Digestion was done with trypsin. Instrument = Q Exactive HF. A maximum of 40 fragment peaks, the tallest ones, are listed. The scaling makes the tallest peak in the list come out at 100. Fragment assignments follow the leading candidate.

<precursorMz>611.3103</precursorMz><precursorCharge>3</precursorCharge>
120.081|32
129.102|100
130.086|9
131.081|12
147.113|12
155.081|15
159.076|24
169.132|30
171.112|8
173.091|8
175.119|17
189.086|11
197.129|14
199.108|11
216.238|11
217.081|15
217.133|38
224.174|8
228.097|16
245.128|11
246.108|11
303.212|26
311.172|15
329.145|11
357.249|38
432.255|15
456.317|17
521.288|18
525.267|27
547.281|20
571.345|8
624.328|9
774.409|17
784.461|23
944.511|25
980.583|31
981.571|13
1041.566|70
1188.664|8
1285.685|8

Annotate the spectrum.
175.119 y1 +R
303.212 y2 +K
432.255 y3 +E
547.281 y4 +D
774.409 y6 +NI
944.511 y8 +GL
1041.566 y9 +P
521.288 y9++
1285.685 y11 +PF
159.076 b2 +TG
246.108 b3 +S
228.097 b3-H2O
131.081 a2
120.081 F immonium

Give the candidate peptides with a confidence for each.
* TGSEATPFPGLNIDEKR	0.99

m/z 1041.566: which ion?
It is y9 at m/z 1041.566: the last 9 residues (PGLNIDEKR), charge 1+.

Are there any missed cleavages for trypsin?
1; cleavage was missed after K16.

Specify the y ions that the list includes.
y1, y2, y3, y4, y6, y8, y9 and y11.